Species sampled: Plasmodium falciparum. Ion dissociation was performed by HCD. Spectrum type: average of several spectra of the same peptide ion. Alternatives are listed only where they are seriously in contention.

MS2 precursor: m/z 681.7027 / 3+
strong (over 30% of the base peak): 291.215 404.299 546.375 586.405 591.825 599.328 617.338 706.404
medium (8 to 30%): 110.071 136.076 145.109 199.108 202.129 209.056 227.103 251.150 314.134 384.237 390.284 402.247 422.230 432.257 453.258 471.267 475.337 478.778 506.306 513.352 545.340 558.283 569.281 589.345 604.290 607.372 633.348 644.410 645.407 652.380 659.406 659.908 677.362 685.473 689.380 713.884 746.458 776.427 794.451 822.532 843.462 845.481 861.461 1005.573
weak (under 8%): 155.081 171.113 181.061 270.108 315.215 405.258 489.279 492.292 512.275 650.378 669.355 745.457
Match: (itraq4)-GISSQPFPELHC(cam)AALK(itraq4) (prob. 99%)
Elemental formula: C86[13C]6H147N23[15N]2O25S; Share of listed intensity explained: 57%; Bonds covered: 13 of 15; Order not fixed by the main ion series: P6-F7, P8-E9
Peak assignments: 617.34 b5 | 291.22 y1 | 706.40 y5 | 599.33 b5-H2O | 591.83 y9(2+) | 546.38 y4 | 404.30 y2 | 475.34 y3 | 843.46 y6 | 861.46 b7 | 384.24 b3-H2O | 110.07 H immonium | 145.11 whole tag | 227.10 int PE | 471.27 b4-H2O | 202.13 b1 | 422.23 y6(2+) | 199.11 int PE-CO | 402.25 b3 | 689.38 y5-NH3 | 251.15 int LH | 713.88 y11(2+) | 589.35 a5 | 478.78 y7(2+) | 315.22 b2 | 669.36 b11(2+) | 489.28 b4